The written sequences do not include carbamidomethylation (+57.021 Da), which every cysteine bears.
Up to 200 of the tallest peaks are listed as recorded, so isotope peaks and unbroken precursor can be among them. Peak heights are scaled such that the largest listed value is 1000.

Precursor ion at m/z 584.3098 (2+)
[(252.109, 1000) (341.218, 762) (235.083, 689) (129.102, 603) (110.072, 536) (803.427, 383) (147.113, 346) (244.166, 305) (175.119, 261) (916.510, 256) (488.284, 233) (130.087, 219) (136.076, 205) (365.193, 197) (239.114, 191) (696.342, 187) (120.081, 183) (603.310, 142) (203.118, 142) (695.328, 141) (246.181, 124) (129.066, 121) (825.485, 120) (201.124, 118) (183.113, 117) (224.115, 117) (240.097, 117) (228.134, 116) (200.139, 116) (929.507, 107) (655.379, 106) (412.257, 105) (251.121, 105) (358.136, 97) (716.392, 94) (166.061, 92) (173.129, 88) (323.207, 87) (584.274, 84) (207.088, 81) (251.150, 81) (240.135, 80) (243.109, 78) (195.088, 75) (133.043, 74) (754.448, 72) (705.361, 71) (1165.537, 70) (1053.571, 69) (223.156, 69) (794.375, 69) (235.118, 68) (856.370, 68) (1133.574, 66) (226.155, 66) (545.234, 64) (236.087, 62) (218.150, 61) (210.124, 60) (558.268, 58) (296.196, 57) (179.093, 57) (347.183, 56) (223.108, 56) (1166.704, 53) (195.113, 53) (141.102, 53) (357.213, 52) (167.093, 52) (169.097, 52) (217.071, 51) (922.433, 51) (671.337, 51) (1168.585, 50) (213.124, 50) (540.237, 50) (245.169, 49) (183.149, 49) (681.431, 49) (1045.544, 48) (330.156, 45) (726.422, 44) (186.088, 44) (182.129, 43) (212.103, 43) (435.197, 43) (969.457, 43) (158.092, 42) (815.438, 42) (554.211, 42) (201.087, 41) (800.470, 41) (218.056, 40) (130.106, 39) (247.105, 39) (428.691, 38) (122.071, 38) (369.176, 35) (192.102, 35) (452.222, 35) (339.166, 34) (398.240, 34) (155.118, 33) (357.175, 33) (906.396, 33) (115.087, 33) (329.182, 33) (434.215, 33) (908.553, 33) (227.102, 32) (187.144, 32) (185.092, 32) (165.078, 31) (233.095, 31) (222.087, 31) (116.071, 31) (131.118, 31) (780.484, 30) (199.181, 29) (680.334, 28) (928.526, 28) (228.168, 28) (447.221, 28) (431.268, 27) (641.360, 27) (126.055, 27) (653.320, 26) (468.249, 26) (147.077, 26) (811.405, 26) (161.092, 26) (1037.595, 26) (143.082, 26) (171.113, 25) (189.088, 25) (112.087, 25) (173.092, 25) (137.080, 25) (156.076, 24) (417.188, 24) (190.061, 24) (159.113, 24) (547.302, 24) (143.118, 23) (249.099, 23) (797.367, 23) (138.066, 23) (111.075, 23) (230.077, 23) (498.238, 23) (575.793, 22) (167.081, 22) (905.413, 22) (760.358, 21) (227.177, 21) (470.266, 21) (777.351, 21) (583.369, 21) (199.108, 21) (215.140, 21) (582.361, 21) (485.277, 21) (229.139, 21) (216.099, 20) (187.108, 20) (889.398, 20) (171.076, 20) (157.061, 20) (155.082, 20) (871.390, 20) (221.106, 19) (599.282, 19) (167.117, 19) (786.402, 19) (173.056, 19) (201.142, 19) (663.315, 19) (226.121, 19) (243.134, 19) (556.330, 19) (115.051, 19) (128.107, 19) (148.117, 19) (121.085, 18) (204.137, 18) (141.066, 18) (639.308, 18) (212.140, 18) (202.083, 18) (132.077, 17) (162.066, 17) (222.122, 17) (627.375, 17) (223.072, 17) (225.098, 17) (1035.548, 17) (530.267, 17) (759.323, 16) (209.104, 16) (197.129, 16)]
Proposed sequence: NHLSIDGGQVK
Probability correct: 0.99
Molecular formula: C49H82N16O17
Calculated monoisotopic mass: 1166.6044 Da
Error: +0.6 ppm
Explained intensity: 40%
Bond coverage: 9 of 10
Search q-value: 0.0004
Protein match: alpha-glucosidase (LOC113492491, A0A7E5VBV1)
Location: 7-17
Order taken from the database: none
Matched peaks:
m/z 252.109: b2
m/z 235.083: b2-NH3
m/z 129.102: y1-H2O
m/z 110.072: H immonium
m/z 803.427: y8
m/z 147.113: y1
m/z 916.510: y9
m/z 488.284: y5
m/z 130.087: y1-NH3
m/z 365.193: b3
m/z 603.310: y6
m/z 246.181: y2
m/z 224.115: a2
m/z 358.136: internal-DGGQ
m/z 716.392: y7
m/z 243.109: internal-GGQ
m/z 1053.571: y10
m/z 794.375: b8
m/z 236.087: b2-NH3 isotope
m/z 347.183: b3-H2O
m/z 357.213: y3-NH3
m/z 922.433: b9
m/z 435.197: b4-NH3
m/z 130.106: y1-H2O isotope
m/z 452.222: b4
m/z 434.215: b4-H2O
m/z 680.334: b6
m/z 547.302: b5-H2O
m/z 111.075: H immonium isotope
m/z 230.077: internal-DGG
m/z 575.793: p-NH3^2
m/z 905.413: b9-NH3
m/z 777.351: b8-NH3
m/z 786.402: y8-NH3
m/z 663.315: b6-NH3
m/z 148.117: y1 isotope

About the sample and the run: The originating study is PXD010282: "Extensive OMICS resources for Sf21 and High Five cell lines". Organisms in this study: Spodoptera frugiperda and Trichoplusia ni. Sample conditions: strain: Sf21; material: cells; extract: tryptic peptides, high pH reversed-phase prefractionated; method: MaxQuant Andromeda peak list, HCD FTMS. The proteins were cleaved with trypsin. Note that fragments of known charge are reported as if singly charged.